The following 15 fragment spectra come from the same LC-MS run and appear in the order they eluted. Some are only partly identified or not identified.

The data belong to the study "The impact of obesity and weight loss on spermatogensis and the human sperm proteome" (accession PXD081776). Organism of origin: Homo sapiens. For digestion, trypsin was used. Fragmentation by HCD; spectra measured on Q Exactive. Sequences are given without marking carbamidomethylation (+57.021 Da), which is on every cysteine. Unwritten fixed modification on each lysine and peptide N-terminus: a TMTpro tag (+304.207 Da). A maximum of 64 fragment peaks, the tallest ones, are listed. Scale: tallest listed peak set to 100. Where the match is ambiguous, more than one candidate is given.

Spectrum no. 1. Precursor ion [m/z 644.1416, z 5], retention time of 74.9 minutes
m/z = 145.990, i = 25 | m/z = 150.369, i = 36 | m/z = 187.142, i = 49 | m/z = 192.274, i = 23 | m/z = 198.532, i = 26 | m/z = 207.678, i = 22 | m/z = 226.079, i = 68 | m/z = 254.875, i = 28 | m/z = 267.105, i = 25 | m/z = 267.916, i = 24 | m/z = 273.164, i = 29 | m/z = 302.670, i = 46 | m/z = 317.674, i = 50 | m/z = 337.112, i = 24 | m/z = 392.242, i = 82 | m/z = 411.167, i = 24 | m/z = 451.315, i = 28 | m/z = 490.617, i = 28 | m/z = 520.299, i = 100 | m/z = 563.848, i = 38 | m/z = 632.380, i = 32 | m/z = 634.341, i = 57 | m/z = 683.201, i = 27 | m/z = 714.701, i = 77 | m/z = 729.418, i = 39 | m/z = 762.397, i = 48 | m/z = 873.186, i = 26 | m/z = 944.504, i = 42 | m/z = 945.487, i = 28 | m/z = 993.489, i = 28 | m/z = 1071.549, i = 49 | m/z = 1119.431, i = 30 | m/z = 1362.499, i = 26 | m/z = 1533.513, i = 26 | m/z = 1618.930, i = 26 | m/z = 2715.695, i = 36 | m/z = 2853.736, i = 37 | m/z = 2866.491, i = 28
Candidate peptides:
1. SQNQVTIPSQDQEHGHKENK [90%]
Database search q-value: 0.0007
Observed mass: 3215.672 Da
Peak assignments: y1+ 451.315, y4++ 563.848, y5++ 632.380, y7++ 729.418, y13++ 1071.549, y13+++ 714.701, b1+ 392.242, b2+ 520.299, b3+ 634.341, b4+ 762.397, b6-H2O+ 944.504, b6-NH3+ 945.487, internal-EH 267.105

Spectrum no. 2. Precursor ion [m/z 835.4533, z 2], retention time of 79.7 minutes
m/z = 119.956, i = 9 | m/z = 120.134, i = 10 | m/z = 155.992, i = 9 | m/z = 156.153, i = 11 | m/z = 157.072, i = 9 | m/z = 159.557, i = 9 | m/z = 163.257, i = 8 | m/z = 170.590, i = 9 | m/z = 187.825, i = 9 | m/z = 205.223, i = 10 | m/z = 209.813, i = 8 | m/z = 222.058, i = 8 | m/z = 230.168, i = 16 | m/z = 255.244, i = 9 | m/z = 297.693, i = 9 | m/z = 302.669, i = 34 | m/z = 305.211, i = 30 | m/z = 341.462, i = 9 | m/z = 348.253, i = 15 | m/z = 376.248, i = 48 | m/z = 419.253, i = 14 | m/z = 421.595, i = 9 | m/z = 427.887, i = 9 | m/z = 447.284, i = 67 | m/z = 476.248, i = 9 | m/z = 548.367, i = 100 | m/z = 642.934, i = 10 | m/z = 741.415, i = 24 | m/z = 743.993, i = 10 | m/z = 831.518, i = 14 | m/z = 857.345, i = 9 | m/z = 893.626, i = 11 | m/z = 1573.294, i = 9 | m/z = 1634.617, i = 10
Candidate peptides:
1. AAPQS[Phospho]PSVPK [90%]
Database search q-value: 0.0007
Observed mass: 1668.892 Da
Peak assignments: y2+ 548.367, y5+ 831.518, b1+ 376.248, b2+ 447.284, b5-H3PO4+ 741.415, a1+ 348.253

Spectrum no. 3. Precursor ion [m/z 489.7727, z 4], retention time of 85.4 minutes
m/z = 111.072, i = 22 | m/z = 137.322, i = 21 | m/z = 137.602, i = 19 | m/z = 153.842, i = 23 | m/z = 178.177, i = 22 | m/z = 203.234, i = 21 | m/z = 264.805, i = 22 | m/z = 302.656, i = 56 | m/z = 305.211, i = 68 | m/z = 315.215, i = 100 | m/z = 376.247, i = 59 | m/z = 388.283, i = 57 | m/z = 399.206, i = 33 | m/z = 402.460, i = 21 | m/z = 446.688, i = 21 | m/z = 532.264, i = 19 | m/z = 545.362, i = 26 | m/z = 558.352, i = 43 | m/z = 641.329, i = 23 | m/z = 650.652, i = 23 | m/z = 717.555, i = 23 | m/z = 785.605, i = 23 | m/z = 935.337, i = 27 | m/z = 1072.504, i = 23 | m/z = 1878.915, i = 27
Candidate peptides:
1. ALS[Phospho]VKQLESHR [75%]
Observed mass: 1955.062 Da
Peak assignments: y3+ 399.206, y5+ 641.329, b1+ 376.247, b3-H3PO4+ 558.352, b5-H3PO4++ 545.362

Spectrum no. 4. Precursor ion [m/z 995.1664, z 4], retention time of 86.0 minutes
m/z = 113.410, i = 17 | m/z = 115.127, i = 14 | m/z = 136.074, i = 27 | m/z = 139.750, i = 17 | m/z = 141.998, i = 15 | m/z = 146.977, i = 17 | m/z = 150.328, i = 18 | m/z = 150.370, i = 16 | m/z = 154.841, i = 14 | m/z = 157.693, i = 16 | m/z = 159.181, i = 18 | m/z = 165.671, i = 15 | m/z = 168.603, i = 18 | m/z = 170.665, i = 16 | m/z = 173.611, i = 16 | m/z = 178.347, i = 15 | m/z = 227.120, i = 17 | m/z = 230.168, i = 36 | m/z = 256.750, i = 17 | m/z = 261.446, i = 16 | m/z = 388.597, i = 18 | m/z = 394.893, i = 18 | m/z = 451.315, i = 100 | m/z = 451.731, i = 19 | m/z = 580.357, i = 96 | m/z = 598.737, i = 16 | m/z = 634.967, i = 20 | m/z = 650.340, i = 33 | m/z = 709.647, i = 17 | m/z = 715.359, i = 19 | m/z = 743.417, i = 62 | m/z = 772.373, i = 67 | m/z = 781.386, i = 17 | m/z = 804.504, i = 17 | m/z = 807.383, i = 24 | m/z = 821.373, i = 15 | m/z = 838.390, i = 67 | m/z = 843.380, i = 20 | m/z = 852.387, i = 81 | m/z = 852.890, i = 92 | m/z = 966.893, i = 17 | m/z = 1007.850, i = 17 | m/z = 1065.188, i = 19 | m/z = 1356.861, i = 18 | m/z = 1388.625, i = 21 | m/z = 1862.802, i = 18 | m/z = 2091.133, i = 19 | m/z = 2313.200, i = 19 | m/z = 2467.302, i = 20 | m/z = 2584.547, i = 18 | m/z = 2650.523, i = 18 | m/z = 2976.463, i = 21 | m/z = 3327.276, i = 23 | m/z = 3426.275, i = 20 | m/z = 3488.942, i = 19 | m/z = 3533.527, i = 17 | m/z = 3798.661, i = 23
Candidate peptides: no confident match
Observed mass: 3976.636 Da

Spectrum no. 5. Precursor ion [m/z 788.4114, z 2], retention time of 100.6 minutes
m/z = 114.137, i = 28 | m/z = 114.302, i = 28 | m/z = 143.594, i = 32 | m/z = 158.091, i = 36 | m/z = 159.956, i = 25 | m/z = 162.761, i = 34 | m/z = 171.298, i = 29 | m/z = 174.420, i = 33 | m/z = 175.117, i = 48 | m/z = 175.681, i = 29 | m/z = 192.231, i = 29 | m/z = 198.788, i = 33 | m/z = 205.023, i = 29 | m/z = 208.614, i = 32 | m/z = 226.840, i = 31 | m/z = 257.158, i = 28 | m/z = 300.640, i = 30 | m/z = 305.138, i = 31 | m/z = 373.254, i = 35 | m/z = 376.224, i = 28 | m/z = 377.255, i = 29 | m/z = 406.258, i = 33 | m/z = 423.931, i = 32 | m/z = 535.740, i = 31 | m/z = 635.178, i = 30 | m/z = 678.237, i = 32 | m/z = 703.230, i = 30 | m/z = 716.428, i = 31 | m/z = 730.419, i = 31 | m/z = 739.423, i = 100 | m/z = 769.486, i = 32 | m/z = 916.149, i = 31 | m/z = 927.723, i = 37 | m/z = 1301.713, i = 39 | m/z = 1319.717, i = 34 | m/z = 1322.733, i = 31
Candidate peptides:
1. TLLHGS[Phospho]GHTLR [40%]
2. TLLHGSGHT[Phospho]LR [5%]
Observed mass: 1574.808 Da
Peak assignments, assuming the first: y1+ 175.117, b1+ 406.258, b4+ 769.486, y1-NH3+ 158.091, prec-H3PO4++ 739.423

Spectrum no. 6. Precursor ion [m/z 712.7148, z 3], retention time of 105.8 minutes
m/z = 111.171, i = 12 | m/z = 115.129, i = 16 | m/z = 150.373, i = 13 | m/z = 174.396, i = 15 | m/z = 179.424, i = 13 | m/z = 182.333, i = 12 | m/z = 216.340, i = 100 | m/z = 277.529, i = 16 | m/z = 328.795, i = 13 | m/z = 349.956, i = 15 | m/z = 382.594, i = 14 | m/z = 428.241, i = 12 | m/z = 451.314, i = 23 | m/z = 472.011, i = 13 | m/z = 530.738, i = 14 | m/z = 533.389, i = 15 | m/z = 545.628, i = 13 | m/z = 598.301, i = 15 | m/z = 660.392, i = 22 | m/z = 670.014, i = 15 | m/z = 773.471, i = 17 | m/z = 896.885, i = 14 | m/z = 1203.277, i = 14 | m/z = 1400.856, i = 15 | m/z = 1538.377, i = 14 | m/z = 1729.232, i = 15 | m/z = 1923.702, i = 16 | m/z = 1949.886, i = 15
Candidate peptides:
1. AIGGGLSS[Phospho]VGGGSSTIK [15%]
2. AIGGGLSSVGGGSS[Phospho]TIK [15%]
3. AIGGGLS[Phospho]SVGGGSSTIK [15%]
4. AIGGGLSSVGGGS[Phospho]STIK [10%]
Observed mass: 2135.123 Da
Peak assignments, assuming the first: y1+ 451.314, b5+ 660.392, b6+ 773.471

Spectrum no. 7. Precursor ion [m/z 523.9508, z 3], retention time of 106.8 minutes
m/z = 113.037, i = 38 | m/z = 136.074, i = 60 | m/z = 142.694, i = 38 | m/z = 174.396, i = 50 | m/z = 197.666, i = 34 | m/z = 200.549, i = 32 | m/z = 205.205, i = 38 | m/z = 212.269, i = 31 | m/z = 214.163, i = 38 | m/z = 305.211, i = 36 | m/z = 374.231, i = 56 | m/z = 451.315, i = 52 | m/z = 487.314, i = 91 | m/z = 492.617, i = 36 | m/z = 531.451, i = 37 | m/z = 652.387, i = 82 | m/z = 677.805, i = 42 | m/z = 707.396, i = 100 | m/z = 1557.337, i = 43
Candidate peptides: unknown
Observed mass: 1568.831 Da

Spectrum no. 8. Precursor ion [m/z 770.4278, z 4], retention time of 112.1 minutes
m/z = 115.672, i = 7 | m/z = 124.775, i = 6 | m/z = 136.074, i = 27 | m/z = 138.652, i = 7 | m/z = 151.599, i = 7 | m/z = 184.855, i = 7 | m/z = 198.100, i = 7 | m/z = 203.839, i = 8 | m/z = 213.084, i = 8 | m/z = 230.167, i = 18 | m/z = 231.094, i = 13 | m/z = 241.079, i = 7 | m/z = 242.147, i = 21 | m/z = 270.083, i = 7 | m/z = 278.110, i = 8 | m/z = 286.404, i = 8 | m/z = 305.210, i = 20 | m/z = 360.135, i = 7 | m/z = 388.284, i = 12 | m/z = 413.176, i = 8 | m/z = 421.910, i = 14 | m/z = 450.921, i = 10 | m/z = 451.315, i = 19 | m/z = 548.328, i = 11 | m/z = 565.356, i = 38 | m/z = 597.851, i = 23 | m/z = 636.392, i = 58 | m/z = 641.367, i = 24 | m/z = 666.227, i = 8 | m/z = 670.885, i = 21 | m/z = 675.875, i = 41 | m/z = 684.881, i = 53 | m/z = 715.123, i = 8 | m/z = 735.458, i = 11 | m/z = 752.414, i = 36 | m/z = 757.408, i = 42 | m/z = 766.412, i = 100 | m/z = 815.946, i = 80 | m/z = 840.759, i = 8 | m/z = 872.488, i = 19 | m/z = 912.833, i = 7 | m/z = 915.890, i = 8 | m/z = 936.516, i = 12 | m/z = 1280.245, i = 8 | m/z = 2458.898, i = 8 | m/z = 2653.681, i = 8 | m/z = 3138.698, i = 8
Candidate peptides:
1. KQGGSQSSYVLQTEELVANK [99%]
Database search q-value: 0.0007
Observed mass: 3077.682 Da
Peak assignments: y1+ 451.315, y2+ 565.356, y3+ 636.392, y4+ 735.458, b6++ 597.851, b7++ 641.367, b8++ 684.881, b9++ 766.412, b10++ 815.946, b11++ 872.488, b12++ 936.516, y2-NH3+ 548.328, b8-H2O++ 675.875, b9-H2O++ 757.408, internal-TE-H2O 213.084, internal-TE 231.094, internal-LQ 242.147, internal-TEE 360.135, Imm-Y 136.074, intact tag 305.210

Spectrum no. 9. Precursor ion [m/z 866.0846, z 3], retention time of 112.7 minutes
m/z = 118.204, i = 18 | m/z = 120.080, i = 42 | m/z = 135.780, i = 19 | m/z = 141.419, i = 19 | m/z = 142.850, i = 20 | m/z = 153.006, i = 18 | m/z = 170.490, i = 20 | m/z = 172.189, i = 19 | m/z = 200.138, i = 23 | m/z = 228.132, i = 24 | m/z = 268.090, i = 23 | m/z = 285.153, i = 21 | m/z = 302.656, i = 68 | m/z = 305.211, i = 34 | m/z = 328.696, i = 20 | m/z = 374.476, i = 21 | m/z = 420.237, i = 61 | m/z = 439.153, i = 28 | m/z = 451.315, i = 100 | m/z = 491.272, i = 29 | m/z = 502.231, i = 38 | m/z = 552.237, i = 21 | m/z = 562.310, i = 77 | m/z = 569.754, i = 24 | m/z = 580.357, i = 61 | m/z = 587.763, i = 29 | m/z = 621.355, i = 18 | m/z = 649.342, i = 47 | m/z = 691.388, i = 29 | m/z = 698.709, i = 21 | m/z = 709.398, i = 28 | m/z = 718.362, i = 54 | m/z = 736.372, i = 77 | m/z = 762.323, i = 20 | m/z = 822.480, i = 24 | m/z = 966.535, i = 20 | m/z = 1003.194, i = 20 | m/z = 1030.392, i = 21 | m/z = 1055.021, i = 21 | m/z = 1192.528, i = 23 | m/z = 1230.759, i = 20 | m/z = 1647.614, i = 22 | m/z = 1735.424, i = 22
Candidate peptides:
1. DAASSSS[Phospho]EGNLNLGSLEEK [65%]
2. DAASSS[Phospho]SEGNLNLGSLEEK [30%]
Observed mass: 2595.232 Da
Peak assignments, assuming the first: y1+ 451.315, y2+ 580.357, y3+ 709.398, y4+ 822.480, y6+ 966.535, b1+ 420.237, b2+ 491.272, b3+ 562.310, b4+ 649.342, b5+ 736.372, y3-H2O+ 691.388, b5-H2O+ 718.362, b10-H3PO4+ 1192.528, internal-NL-CO 200.138, internal-NL 228.132, internal-GNL 285.153, intact tag 305.211

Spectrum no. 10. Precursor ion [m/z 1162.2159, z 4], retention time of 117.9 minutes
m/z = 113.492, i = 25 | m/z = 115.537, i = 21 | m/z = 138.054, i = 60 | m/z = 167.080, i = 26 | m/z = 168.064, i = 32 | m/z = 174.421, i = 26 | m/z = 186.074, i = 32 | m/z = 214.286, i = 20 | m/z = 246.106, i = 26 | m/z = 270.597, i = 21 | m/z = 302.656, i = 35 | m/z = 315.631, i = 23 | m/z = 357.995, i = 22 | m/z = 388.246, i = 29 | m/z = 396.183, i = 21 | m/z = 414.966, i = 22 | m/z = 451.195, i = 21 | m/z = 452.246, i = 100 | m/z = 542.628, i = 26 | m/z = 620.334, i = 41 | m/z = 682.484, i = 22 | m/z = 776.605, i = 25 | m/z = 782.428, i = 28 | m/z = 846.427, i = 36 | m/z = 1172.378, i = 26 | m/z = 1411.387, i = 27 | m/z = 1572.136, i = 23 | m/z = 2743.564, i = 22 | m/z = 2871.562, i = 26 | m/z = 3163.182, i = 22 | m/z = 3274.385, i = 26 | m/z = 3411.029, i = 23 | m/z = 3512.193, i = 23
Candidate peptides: none found
Observed mass: 4644.834 Da

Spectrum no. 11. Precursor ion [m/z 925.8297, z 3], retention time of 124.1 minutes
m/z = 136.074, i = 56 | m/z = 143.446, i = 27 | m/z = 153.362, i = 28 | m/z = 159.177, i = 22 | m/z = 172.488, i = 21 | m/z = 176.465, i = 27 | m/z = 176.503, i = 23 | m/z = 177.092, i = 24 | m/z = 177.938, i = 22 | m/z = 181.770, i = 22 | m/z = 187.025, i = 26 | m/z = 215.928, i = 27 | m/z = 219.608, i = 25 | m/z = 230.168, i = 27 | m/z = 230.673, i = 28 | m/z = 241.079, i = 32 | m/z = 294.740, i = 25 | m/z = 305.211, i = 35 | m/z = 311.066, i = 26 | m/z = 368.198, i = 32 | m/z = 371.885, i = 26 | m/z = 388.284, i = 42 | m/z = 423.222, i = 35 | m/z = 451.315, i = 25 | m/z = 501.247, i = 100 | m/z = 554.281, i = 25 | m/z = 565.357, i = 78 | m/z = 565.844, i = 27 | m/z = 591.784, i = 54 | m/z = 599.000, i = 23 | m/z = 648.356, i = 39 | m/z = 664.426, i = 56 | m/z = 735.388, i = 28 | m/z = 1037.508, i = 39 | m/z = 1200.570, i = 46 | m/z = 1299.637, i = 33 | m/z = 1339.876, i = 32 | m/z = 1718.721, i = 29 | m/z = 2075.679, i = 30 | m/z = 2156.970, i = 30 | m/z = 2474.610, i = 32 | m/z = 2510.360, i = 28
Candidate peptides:
1. TQGGSQSSYVLQTEELVVNK [90%]
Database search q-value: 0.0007
Observed mass: 2774.467 Da
Peak assignments: y1+ 451.315, y2+ 565.357, y3+ 664.426, b4+ 648.356, b5+ 735.388, b8+ 1037.508, b9+ 1200.570, b10+ 1299.637, Imm-Y 136.074, intact tag 305.211

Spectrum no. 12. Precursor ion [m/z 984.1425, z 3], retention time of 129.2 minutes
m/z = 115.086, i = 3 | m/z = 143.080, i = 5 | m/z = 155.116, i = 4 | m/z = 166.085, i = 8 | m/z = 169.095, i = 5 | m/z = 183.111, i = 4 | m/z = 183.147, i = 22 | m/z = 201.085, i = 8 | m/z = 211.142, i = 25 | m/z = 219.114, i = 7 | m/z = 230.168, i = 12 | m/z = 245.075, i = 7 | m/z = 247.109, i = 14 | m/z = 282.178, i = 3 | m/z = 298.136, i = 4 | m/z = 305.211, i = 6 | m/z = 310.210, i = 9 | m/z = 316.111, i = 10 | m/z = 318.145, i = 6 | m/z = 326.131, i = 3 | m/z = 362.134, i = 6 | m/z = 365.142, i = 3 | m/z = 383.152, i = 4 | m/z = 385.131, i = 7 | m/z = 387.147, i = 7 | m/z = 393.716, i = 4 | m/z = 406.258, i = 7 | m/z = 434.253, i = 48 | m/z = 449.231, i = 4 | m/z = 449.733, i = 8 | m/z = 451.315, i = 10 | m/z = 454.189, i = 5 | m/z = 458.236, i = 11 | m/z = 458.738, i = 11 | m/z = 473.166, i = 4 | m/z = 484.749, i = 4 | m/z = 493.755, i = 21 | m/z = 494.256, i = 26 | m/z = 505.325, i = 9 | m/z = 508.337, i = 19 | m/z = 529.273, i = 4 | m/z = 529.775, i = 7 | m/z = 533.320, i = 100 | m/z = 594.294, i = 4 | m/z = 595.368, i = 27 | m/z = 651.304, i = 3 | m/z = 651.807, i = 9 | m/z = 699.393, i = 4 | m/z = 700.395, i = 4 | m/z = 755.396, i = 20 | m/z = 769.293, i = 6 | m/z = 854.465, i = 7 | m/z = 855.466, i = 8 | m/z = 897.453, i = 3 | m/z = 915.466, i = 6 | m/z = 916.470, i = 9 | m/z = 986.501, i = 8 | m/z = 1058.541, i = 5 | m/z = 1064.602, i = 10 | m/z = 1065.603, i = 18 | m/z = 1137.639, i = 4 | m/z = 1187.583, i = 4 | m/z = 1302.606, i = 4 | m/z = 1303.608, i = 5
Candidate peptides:
1. EVPS[Phospho]SEAAEDVM[Oxidation]VAAPLVCSGK [55%]
2. EVPSS[Phospho]EAAEDVM[Oxidation]VAAPLVCSGK [45%]
Observed mass: 2949.406 Da
Peak assignments, assuming the first: y1+ 451.315, y2+ 508.337, y3+ 595.368, y4+ 755.396, y5+ 854.465, y7+ 1064.602, b1+ 434.253, b2+ 533.320, b4-H3PO4+ 699.393, b6-H3PO4+ 915.466, b7-H3PO4+ 986.501, a1+ 406.258, a2+ 505.325, internal-AA-CO 115.086, internal-AA 143.080, internal-AP 169.095, internal-PL-CO 183.147, internal-EA 201.085, internal-PL 211.142, internal-VM[Oxidation]-CO 219.114, internal-ED 245.075, internal-VM[Oxidation] 247.109, internal-APL 282.178, internal-PLV 310.210, internal-AED 316.111, internal-M[Oxidation]VA 318.145, internal-DVM[Oxidation] 362.134, internal-AAED 387.147, intact tag 305.211, y5+ 13C 855.466

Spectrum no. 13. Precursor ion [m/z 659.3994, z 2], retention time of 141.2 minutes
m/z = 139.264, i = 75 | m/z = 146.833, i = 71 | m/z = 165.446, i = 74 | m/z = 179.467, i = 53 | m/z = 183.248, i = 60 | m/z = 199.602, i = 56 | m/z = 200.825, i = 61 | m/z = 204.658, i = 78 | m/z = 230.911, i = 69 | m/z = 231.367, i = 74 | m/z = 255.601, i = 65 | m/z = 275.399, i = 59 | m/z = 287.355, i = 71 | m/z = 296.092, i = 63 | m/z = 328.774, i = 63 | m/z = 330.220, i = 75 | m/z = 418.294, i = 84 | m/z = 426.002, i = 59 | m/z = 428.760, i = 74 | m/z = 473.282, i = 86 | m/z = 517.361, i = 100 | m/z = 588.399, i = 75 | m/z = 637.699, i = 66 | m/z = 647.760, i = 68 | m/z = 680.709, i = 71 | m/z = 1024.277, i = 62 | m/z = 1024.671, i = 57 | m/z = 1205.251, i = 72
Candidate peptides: no peptide assigned
Observed mass: 1316.784 Da

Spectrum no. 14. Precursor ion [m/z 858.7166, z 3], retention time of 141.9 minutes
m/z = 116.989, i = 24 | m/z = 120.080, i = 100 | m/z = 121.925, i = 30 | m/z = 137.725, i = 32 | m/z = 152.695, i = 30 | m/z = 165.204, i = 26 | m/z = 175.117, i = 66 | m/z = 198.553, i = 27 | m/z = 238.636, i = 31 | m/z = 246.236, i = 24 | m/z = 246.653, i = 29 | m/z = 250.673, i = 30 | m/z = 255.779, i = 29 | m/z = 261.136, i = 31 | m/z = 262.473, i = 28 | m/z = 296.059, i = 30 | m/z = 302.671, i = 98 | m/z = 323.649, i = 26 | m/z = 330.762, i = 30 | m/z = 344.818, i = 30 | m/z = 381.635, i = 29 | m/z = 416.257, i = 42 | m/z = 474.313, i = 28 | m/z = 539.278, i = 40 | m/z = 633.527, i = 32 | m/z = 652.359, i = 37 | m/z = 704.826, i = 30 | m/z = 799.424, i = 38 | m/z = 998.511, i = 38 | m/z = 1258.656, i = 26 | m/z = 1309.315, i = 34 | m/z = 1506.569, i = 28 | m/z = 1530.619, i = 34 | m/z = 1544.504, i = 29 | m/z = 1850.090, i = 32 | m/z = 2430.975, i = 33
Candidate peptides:
1. M[Oxidation]SLFQFECDSES[Phospho]PTVQLR [65%]
2. M[Oxidation]SLFQFECDSESPT[Phospho]VQLR [10%]
3. M[Oxidation]SLFQFECDS[Phospho]ESPTVQLR [10%]
Observed mass: 2573.128 Da
Peak assignments, assuming the first: y1+ 175.117, y3+ 416.257, b2+ 539.278, b3+ 652.359, b4+ 799.424, y9-H3PO4+ 998.511, Imm-F 120.080

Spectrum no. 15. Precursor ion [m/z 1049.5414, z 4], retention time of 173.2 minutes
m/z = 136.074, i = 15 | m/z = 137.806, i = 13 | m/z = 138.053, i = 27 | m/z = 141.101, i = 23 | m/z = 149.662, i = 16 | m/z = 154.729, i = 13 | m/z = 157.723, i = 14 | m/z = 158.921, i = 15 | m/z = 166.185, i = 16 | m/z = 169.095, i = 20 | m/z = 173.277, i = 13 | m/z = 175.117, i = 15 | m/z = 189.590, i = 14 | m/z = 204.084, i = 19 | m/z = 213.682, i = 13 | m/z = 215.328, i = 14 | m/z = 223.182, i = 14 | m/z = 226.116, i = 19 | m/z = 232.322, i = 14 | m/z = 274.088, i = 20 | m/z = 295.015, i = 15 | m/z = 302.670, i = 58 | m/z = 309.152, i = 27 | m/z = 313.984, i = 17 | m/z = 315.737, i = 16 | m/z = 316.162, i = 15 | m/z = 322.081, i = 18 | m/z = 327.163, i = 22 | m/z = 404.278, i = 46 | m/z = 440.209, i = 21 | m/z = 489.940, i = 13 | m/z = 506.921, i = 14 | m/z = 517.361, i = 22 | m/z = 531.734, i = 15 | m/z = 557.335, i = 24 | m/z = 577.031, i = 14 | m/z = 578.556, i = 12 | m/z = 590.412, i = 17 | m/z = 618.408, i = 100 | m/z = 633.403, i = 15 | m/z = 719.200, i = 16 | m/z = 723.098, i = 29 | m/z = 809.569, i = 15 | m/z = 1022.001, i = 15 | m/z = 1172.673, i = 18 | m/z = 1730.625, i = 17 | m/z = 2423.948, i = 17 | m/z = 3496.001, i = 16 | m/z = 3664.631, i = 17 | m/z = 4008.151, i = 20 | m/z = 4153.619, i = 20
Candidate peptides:
1. VITPQTVEY[Phospho]PAFLSPDLNVTVGTPAVQSSNQPSVVR [15%]
2. VITPQTVEYPAFLSPDLNVTVGTPAVQS[Phospho]SNQPSVVR [10%]
3. VITPQTVEYPAFLSPDLNVTVGTPAVQSS[Phospho]NQPSVVR [10%]
4. VITPQTVEYPAFLS[Phospho]PDLNVTVGTPAVQSSNQPSVVR [10%]
Observed mass: 4194.136 Da
Peak assignments, assuming the first: y1+ 175.117, y5+ 557.335, b1+ 404.278, b2+ 517.361, b3+ 618.408, b8+ 1172.673, a3+ 590.412, internal-TPQ-H2O 309.152, internal-PAF 316.162, internal-TPQ 327.163, internal-PDLN 440.209, Imm-Y 136.074